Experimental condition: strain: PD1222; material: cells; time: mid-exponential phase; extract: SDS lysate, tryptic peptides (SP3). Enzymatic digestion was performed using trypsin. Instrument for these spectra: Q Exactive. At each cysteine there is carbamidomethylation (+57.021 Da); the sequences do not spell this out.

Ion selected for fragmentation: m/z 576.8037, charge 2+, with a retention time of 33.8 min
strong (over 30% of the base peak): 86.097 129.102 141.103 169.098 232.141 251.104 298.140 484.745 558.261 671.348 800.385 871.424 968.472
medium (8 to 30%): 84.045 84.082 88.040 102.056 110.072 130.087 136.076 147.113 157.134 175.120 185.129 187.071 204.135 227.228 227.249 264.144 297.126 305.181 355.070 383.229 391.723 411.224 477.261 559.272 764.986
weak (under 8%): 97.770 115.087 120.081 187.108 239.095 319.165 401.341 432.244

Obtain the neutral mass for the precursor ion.
Multiplying (m/z − 1.00728) by 2 gives a neutral mass of 1151.593 Da.

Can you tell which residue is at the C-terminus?
Arginine, symbol R.

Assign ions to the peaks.
175.120 y(1), 232.141 y(2), 558.261 y(5), 671.348 y(6), 800.385 y(7), 871.424 y(8), 968.472 y(9), 484.745 y(9)^2+, 185.129 b(2), 157.134 a(2), 141.103 int(AP-28), 169.098 int(AP), 298.140 int(PAE), 411.224 int(PAEL), 84.045 imm E-18, 86.097 imm L/I, 88.040 imm D, 102.056 imm E

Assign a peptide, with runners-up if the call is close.
LAPAELPNDGR
Confidence in the match: 99%
Close rivals: none

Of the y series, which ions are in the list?
y1, y2, y5, y6, y7, y8 and y9.

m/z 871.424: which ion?
m/z 871.424 is assigned as y(8), that is, the last 8 residues (AELPNDGR), charge 1+.

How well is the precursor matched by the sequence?
Calculation gives m/z 576.8040, hence an error of -0.6 ppm.

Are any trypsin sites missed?
No.